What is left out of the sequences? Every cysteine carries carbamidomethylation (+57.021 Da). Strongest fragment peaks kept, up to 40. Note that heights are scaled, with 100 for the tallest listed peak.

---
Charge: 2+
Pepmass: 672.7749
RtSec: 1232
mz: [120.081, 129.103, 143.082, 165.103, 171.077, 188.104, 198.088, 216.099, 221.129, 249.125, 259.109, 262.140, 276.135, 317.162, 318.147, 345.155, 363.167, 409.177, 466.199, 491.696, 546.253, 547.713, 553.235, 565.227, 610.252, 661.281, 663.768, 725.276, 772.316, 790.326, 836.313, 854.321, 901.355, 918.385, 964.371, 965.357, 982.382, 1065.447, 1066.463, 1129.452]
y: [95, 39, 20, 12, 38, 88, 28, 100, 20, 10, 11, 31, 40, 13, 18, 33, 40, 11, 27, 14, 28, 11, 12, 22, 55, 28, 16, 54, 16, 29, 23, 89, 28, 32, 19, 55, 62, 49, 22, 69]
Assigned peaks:
b2 216.099
Imm-F 120.081
y8 854.321
a2 188.104
y10 1129.452
y9 982.382
y6 610.252
y9-NH3 965.357
y7 725.276
y10-CH4SO 1065.447
internal FQ 276.135
b3 363.167
b3-H2O 345.155
y9-CH4SO 918.385
y2 262.140
y8-CH4SO 790.326
b2-H2O 198.088
y6-CH4SO 546.253
y7-CH4SO 661.281
y4 466.199
y8-H2O 836.313
y10++ 565.227
internal TF-CO 221.129
y9-H2O 964.371
parent-H2O++ 663.768
y9++ 491.696
y5 553.235
y3 409.177
internal TF 249.125
Leading candidate: NTFQEDGSGM(+15.99)KD
Probability correct: 0.99
Elemental formula: C53H81N15O24S
Precursor error: +3.9 ppm
Intensity explained: 84%
Taxon: Homo sapiens
Precursor neutral mass: 1343.535 Da

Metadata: The analysed material came from Homo sapiens. Fragmentation by HCD.